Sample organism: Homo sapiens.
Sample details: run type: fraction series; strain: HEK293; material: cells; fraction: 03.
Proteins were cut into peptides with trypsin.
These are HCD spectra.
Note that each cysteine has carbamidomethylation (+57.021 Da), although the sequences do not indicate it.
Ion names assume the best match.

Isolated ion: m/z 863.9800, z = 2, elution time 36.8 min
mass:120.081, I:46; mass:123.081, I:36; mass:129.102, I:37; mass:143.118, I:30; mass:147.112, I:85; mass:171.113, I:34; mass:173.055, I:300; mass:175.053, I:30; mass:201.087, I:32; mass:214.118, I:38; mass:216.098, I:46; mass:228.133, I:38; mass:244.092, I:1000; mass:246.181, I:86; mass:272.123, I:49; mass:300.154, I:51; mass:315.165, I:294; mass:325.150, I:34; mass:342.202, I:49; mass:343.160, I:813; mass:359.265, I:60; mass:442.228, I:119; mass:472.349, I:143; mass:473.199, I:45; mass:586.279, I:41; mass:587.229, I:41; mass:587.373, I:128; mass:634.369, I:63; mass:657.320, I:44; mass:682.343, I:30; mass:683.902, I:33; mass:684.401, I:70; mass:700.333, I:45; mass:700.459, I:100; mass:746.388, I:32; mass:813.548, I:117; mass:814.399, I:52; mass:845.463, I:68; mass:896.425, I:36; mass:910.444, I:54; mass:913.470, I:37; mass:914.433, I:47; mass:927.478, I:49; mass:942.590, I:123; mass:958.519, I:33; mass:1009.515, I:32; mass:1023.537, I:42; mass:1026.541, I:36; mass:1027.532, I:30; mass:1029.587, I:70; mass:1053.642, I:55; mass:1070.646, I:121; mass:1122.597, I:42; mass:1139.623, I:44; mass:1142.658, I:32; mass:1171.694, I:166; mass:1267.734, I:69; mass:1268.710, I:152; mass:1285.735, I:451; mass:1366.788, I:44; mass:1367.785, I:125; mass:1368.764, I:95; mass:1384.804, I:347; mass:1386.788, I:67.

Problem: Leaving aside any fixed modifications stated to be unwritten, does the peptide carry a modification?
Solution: Yes, the peptide is modified: carbamylation on the N-terminus.

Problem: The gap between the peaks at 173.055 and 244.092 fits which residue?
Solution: Observed 71.037, residue mass 71.037, matched to alanine (A).

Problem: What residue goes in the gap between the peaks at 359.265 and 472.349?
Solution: A residue mass of 113.084, that of leucine or isoleucine (L/I), matches the observed gap of 113.084.

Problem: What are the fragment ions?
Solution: 129.102 (y1-H2O); 143.118 (internal AV-CO); 147.112 (y1); 171.113 (internal AV); 173.055 (b1); 214.118 (internal VN); 216.098 (a2); 244.092 (b2); 246.181 (y2); 315.165 (a3); 325.150 (b3-H2O); 342.202 (internal LLD); 343.160 (b3); 359.265 (y3); 442.228 (b4); 472.349 (y4); 473.199 (internal NTQE); 587.373 (y5); 634.369 (y11-H2O++); 657.320 (b6); 683.902 (y12-H2O++); 700.459 (y6); 813.548 (y7); 942.590 (y8); 1070.646 (y9); 1171.694 (y10); 1267.734 (y11-H2O); 1268.710 (y11-NH3); 1285.735 (y11); 1366.788 (y12-H2O); 1367.785 (y12-NH3); 1384.804 (y12)

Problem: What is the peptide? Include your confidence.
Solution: {"(carb)-EAVVNTQELLDLLVK": "99%"}

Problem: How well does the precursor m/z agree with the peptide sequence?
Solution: Referenced to the computed m/z of 863.9829, the error is -3.4 ppm.

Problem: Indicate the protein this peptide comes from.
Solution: Pre-mRNA-processing-splicing factor 8 (PRPF8, Q6P2Q9), residues 1276 to 1290.

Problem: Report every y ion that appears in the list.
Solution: y1, y2, y3, y4, y5, y6, y7, y8, y9, y10, y11 and y12.

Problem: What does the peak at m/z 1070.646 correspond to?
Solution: The peak at m/z 1070.646 is y9: the last 9 residues (QELLDLLVK), charge 1+.